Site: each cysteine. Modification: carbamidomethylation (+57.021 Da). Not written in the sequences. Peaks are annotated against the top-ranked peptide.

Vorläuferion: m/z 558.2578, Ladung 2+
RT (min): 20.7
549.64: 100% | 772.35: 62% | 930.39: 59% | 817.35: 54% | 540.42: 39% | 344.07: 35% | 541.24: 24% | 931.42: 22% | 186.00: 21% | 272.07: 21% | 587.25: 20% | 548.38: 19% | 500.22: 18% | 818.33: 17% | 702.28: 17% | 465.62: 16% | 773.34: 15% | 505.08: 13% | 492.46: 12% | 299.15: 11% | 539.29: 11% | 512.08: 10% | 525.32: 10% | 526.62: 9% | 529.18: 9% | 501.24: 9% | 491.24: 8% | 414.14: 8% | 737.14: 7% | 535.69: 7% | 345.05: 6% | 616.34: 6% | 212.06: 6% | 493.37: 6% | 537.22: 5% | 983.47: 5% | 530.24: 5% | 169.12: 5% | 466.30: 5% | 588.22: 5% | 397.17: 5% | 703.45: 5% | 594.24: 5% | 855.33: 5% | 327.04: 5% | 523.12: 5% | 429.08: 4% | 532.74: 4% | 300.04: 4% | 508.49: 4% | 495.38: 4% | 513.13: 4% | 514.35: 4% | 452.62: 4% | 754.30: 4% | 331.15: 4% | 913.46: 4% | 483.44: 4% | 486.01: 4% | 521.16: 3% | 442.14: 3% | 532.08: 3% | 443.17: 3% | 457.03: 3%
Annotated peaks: 344.07: y3 +PNN, 500.22: y4 +R, 587.25: y5 +S, 702.28: y6 +D, 817.35: y7 +D, 930.39: y8 +L, 465.62: y8++, 186.00: b2 +GQ, 299.15: b3 +L, 414.14: b4 +D, 529.18: b5 +D, 616.34: b6 +S, 772.35: b7 +R, 983.47: b9 +PN, 492.46: b9++, 327.04: y3-NH3, 913.46: y8-NH3, 169.12: b2-NH3, 397.17: b4-NH3, 512.08: b5-NH3, 754.30: b7-H2O, 549.64: prec-H2O++, 513.13: b5-NH3 isotope, 703.45: y6 isotope, 773.34: b7 isotope, 818.33: y7 isotope, 931.42: y8 isotope
Assignment: GQLDDSRPNN - 99%
Molecular formula: C43H70N16O19 | Theoretical neutral mass: 1114.5003 Da | Share of listed intensity explained: 66% | Cleavages seen: 7 of 9 | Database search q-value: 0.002 | Source protein: Peroxiredoxin (HNR31_002113, A0A7V9Z7E9) | Species: Thermaerobacillus caldiproteolyticus | Stretches of unproven order: G1-Q2, P8-N9

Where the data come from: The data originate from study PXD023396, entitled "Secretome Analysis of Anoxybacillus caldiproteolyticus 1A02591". Organism of origin: Thermaerobacillus caldiproteolyticus. Sample details: strain: 1A02591; material: culture supernatant (secretome); medium: casein medium (0.3% casein, 0.2% yeast extract, artificial seawater, pH 7.5); time: 12 h growth at 55°C; extract: TCA/acetone precipitated proteins, trypsin digest; genome: JAEILW000000000. Proteins were cut into peptides with trypsin. For these measurements the instrument was LTQ Orbitrap Elite and fragmentation was done by CID. Low-resolution MS/MS; allow 0.5 m/z on fragment masses.